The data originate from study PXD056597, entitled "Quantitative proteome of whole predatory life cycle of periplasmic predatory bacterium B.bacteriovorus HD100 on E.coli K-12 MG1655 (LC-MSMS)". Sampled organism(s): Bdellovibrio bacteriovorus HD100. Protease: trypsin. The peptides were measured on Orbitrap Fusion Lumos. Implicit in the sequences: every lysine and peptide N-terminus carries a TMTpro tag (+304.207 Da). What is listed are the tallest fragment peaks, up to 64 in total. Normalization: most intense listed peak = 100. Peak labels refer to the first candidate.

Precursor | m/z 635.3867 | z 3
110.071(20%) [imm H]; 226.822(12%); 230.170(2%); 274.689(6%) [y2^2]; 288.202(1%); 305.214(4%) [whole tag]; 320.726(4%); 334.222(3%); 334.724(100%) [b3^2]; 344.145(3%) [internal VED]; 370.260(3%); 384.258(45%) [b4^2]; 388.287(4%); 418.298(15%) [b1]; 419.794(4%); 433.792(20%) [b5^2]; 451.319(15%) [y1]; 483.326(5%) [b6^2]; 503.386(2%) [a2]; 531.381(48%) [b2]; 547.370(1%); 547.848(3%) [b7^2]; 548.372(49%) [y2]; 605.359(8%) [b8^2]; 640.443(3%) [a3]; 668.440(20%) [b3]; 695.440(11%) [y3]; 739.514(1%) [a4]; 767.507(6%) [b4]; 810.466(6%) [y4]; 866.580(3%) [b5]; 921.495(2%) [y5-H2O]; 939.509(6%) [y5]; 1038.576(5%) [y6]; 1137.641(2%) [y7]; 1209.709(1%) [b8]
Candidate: IIHVVVEDFPK, 99%
Modified residues: only the fixed ones
Formula: C78[13C]14H148N16[15N]4O22
Error: -2.4 ppm
Matched intensity: 92%
Backbone bonds with an ion: 10 of 10
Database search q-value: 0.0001
Source protein: Putative N-acetylglucosaminyltransferase (Bd1672, Q6MMG0)
Position in protein: 61-71
Organism: Bdellovibrio bacteriovorus
Precursor neutral mass: 1903.138 Da